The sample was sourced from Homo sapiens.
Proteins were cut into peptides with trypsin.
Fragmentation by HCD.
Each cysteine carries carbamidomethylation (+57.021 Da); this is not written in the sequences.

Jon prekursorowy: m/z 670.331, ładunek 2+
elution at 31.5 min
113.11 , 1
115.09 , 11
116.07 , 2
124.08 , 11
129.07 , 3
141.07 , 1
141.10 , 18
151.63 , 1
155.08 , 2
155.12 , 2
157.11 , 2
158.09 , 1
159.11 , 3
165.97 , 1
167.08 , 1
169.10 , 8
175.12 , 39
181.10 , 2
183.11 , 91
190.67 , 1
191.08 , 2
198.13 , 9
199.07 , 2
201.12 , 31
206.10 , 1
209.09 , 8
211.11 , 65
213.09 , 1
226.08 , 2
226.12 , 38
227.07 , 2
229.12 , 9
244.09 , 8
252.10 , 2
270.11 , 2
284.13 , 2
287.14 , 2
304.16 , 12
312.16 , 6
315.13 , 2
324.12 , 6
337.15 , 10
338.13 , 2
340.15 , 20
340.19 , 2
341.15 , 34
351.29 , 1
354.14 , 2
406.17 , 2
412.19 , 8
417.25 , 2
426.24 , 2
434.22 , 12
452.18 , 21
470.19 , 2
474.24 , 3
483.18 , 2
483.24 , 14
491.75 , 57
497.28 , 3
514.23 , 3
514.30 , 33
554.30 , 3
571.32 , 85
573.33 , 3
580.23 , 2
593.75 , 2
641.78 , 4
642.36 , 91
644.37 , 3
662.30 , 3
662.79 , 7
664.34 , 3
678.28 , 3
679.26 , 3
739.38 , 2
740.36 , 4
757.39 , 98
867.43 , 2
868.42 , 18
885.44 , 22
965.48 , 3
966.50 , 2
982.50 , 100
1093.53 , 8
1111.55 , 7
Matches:
1. [Acetyl]-SVEPQDAGPLER (near certain)
Theoretical neutral mass: 1338.6416 Da; Intensity explained: 76%; Cleavages seen: 10 of 11; Protein's organism: Homo sapiens; Observed mass: 1338.647 Da; Stretches of unproven order: S1-V2
Assigned peaks: 129.07 is AG internal | 155.08 is GP internal | 157.11 is y1-H2O | 158.09 is y1-NH3 | 175.12 is y1 | 198.13 is PQ-CO internal | 201.12 is a2 | 211.11 is b2-H2O | 226.12 is PQ internal | 229.12 is b2 | 244.09 is QD internal | 287.14 is y2-NH3 | 304.16 is y2 | 315.13 is QDA internal | 340.15 is b3-H2O | 340.19 is PLE internal | 341.15 is PQD internal | 412.19 is PQDA internal | 417.25 is y3 | 434.22 is y8-H2O^2 | 470.19 is EPQD internal | 483.24 is y9-NH3^2 | 491.75 is y9^2 | 497.28 is y4-NH3 | 514.30 is y4 | 554.30 is y5-NH3 | 571.32 is y5 | 642.36 is y6 | 739.38 is y7-H2O | 740.36 is y7-NH3 | 757.39 is y7 | 867.43 is y8-H2O | 868.42 is y8-NH3 | 885.44 is y8 | 965.48 is y9-NH3 | 982.50 is y9 | 1093.53 is y10-H2O | 1111.55 is y10